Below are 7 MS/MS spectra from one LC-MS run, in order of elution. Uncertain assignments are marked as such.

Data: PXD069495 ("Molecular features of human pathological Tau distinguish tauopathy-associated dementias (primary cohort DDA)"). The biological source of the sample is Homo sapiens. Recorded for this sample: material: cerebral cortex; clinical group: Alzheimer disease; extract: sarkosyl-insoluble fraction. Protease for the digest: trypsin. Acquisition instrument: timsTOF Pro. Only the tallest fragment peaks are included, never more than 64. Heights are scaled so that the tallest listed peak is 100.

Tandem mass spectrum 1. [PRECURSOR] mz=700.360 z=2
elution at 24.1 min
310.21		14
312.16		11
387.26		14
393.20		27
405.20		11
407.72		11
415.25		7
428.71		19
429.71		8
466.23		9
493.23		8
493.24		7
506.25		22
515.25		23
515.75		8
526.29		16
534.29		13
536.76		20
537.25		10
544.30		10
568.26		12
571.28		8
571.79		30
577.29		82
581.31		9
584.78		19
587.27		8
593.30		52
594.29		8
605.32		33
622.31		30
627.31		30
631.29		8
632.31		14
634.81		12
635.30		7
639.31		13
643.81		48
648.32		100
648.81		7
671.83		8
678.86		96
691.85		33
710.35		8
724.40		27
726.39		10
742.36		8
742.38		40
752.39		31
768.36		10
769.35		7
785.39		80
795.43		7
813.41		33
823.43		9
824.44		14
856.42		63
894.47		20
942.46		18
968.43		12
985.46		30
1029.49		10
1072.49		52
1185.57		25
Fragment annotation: b3-H2O = 310.21 | a4 = 387.26 | y6 2+ = 393.20 | b4 = 415.25 | y7 2+ = 428.71 | y8 2+ = 493.24 | y3 = 506.25 | b5-H2O = 526.29 | y9 2+ = 536.76 | b5 = 544.30 | y4 = 577.29 | y10-NH3 2+ = 584.78 | y10 2+ = 593.30 | y5-NH3 = 631.29 | y11-H2O 2+ = 634.81 | y11-NH3 2+ = 635.30 | y11 2+ = 643.81 | y5 = 648.32 | p-NH3 2+ = 691.85 | a7 = 724.40 | b7 = 752.39 | y6-NH3 = 768.36 | y6 = 785.39 | a8 = 795.43 | b8 = 823.43 | y7 = 856.42 | b9 = 894.47 | y8-NH3 = 968.43 | y8 = 985.46 | y9 = 1072.49 | y10 = 1185.57
Peptide call: LTLSEAHAAC(+71.04)R(+0.98)R
Probability: 0.80
Runners-up: LTLSEAHAAC(+71.04)RR(+0.98) (0.05)
The site of the modification is ambiguous.

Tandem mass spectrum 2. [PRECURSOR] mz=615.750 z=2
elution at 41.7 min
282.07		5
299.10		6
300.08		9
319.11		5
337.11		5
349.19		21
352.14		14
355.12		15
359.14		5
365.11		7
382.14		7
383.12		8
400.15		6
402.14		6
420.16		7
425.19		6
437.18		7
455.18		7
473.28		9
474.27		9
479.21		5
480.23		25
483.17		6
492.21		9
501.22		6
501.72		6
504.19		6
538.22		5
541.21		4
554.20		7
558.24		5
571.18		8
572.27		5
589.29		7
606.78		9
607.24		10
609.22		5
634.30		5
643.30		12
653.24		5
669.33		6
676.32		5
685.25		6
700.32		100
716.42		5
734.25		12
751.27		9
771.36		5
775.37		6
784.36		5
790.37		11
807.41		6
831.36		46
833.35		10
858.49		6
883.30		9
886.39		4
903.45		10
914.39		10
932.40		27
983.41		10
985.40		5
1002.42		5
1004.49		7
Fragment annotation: b3-NH3 = 282.07 | b3 = 299.10 | y3 = 349.19 | MGY internal = 352.14 | S(-18.01)TMG internal = 359.14 | b4-H2O = 382.14 | b4-NH3 = 383.12 | b4 = 400.15 | y4 = 480.23 | MGYM internal = 483.17 | y9-H2O 2+ = 492.21 | y9 2+ = 501.22 | y9 2+ isotope = 501.72 | y10 2+ = 558.24 | b6-NH3 = 571.18 | p-NH3 2+ = 607.24 | y5 = 643.30 | y6 = 700.32 | b7-NH3 = 734.25 | b7 = 751.27 | y7 = 831.36 | y8-H2O = 914.39 | y8 = 932.40 | y9-H2O = 983.41
Peptide call: DNS(-18.01)TMGYMMAK
Probability: 0.65
Runners-up: DNST(-18.01)MGYMMAK (0.20); something else (0.15)
The site of the modification is ambiguous.

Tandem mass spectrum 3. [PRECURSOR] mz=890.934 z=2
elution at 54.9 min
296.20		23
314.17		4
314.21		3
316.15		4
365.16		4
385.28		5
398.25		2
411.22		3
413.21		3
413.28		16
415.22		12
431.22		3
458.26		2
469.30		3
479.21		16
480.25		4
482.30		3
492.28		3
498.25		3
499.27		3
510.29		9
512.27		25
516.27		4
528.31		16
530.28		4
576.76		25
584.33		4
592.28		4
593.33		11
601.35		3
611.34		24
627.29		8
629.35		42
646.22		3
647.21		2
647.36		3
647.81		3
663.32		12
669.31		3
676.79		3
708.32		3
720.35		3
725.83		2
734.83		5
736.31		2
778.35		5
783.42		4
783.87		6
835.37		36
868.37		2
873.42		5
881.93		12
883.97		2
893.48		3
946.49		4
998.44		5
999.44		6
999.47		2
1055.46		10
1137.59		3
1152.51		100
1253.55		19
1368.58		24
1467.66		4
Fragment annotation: none
Peptide call: no reliable match

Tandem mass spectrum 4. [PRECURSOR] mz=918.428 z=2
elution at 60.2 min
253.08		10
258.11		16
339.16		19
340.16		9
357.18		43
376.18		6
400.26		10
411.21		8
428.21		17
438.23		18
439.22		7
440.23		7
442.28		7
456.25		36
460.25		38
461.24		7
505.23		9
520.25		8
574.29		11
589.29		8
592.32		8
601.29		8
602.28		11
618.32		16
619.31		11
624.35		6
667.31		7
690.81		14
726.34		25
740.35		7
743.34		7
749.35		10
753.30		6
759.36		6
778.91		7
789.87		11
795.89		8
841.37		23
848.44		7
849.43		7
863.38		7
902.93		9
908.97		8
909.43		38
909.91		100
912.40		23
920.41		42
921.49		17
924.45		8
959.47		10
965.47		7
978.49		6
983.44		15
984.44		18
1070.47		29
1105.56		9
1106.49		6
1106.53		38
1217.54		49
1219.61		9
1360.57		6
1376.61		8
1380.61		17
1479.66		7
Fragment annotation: b2 = 258.11 | b3-H2O = 339.16 | b3-NH3 = 340.16 | b3 = 357.18 | b4-H2O = 438.23 | b4-NH3 = 439.22 | b4 = 456.25 | y4 = 460.25 | y5 = 589.29 | b5-H2O = 601.29 | b5-NH3 = 602.28 | b5 = 619.31 | y12 2+ = 690.81 | y6 = 726.34 | y13 2+ = 740.35 | b6-NH3 = 749.35 | y14 2+ = 789.87 | y7 = 841.37 | p-H2O 2+ = 909.43 | p-NH3 2+ = 909.91 | y8 = 912.40 | b8 = 924.45 | y9 = 983.44 | y9 isotope = 984.44 | y10 = 1070.47 | y11 = 1217.54 | b12 = 1376.61 | y12 = 1380.61 | y13 = 1479.66
Peptide call: QEVVYFSAADHEPESK
Probability: 0.99
Chemical formula: C81H118N20O29 | Monoisotopic mass: 1834.8374 Da | Cleavages seen: 11 of 15 | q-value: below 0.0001 | Order taken from the database: Q1-E2, P13-K16

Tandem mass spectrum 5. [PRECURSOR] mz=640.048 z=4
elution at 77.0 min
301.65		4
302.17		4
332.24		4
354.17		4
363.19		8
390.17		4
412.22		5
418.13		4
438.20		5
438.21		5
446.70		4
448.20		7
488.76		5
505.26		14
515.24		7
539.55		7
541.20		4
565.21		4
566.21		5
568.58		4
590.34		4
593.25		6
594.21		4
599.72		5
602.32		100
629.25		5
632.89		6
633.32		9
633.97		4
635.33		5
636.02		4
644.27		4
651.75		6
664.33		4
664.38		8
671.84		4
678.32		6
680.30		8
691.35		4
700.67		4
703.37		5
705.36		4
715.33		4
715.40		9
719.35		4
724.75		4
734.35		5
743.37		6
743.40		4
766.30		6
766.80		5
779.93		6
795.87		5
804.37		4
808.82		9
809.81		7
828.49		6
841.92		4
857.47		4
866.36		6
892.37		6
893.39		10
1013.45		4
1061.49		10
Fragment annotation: y3 = 363.19 | y5 = 505.26 | y6 = 602.32 | b7-H2O = 715.33 | y7 = 715.40 | b14 2+ = 808.82 | y8 = 828.49
Peptide call: AKPYEGSILEADC(+71.04)DILIPAASEK plus an iron(III) ion in place of three protons (+52.911 Da), site not determined
Probability: 0.40
Runners-up: something else (0.60)

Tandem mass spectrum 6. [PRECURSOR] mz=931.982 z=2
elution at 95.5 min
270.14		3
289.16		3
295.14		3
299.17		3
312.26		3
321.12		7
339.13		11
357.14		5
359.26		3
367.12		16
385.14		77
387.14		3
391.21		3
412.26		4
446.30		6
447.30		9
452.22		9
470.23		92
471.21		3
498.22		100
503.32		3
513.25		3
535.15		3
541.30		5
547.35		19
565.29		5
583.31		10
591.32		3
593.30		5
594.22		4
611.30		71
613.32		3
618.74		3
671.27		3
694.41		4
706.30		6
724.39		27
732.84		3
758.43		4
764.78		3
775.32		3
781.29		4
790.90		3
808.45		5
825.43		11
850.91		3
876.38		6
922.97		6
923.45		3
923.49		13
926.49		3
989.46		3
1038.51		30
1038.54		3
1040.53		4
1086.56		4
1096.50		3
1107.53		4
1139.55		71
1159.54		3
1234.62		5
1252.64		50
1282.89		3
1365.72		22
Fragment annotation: a4 = 357.14 | y3 = 359.26 | b4-H2O = 367.12 | b4 = 385.14 | y4 = 446.30 | a5 = 470.23 | b5 = 498.22 | y5 = 547.35 | a6 = 583.31 | b6-H2O = 593.30 | b6 = 611.30 | y6 = 694.41 | b7 = 724.39 | y7 = 808.45 | b8 = 825.43 | p-H2O 2+ = 922.97 | p-NH3 2+ = 923.45 | y8 = 923.49 | y9 = 1038.51 | y10 = 1139.55 | y11-H2O = 1234.62 | y11 = 1252.64 | y12 = 1365.72
Peptide call: (-18.01)-EASDIILTDDNFTSIVK
Probability: 0.75
Runners-up: something else (0.25)

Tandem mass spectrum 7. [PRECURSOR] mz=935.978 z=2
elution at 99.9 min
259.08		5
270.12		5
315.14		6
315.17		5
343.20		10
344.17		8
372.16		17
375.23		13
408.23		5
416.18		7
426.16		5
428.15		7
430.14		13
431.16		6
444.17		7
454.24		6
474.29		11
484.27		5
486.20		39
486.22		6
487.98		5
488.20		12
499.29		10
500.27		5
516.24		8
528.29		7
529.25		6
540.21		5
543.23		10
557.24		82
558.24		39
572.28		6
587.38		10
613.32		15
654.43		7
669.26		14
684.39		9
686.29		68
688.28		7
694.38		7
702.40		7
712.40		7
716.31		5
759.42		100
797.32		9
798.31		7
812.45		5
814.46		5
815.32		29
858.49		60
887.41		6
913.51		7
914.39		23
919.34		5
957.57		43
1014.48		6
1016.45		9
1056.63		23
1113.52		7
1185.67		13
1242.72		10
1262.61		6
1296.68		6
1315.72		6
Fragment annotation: b2 = 259.08 | a3 = 344.17 | b3 = 372.16 | y3 = 375.23 | NAEE internal = 444.17 | y4 = 474.29 | b4 = 486.20 | a5 = 529.25 | b5-NH3 = 540.21 | b5 = 557.24 | y5 = 587.38 | b6-NH3 = 669.26 | y6-H2O = 684.39 | b6 = 686.29 | y6 = 702.40 | y7 = 759.42 | b7-H2O = 797.32 | b7-NH3 = 798.31 | b7 = 815.32 | y8 = 858.49 | b8 = 914.39 | y9 = 957.57 | y10 = 1056.63 | y11 = 1185.67 | y12-H2O = 1296.68
Peptide call: M(+15.99)Q(-17.03)INAEEVVVGDLVEVK
Probability: 0.70
Runners-up: something else (0.30)